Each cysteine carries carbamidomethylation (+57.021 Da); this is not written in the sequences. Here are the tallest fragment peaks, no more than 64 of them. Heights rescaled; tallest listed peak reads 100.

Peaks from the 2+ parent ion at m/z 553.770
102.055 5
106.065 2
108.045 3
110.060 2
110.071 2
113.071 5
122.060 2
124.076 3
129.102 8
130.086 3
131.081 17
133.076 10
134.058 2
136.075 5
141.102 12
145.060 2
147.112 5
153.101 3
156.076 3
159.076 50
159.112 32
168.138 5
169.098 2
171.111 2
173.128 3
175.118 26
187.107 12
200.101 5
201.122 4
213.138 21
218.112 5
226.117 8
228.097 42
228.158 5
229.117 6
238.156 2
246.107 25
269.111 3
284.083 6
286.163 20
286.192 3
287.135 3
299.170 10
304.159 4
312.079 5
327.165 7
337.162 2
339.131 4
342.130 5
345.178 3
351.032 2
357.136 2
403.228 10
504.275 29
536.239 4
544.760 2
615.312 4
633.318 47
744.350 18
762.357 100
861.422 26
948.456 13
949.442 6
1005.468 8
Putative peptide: TGSVEETVER 99%
Mods: none
Elemental formula: C44H75N13O20
Calculated monoisotopic mass: 1105.5251 Da
Matched intensity: 73%
Bond coverage: 9 of 9
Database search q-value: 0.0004
Protein match: Cue1 protein (DASC09_042480, A0AAV5QQ56)
Neutral mass: 1105.525 Da
Peak labels:
ion	m/z
y1+ +R	175.118
y2+ +E	304.159
y3+ +V	403.228
y4+ +T	504.275
y5+ +E	633.318
y6+ +E	762.357
y7+ +V	861.422
y8+ +S	948.456
y9+ +G	1005.468
b2+ +TG	159.076
b3+ +S	246.107
b4+ +V	345.178
y2-NH3+	287.135
y5-H2O+	615.312
y6-H2O+	744.350
b3-H2O+	228.097
b4-H2O+	327.165
a2+	131.081
a3+	218.112
parent-H2O++	544.760
internal GS	145.060
internal SV-CO	159.112
internal SV-H2O	169.098
internal TV-CO	173.128
internal SV	187.107
internal TV	201.122
internal VE	229.117
immonium E	102.055

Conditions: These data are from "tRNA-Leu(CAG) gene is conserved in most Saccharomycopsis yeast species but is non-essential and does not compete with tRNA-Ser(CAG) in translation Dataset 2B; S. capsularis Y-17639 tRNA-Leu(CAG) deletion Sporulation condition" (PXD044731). Source species: Saccharomycopsis capsularis. Cells scraped from YM agar after 24 days; Preomics iST lysis, LysC/trypsin digestion, optional iST fractionation; C18 nanoLC (60 or 180 min gradient) on Q Exactive, data-dependent top-12 HCD. The sample: strain: NRRL Y-17639; genotype: tRNA-Leu(CAG) deletion; material: cells; treatment: sporulation condition; medium: YM agar; time: 24 days at 25 °C. The peptides result from digestion with trypsin. Spectrometer: Q Exactive. The software merged each recognised isotope cluster into one peak at charge 1.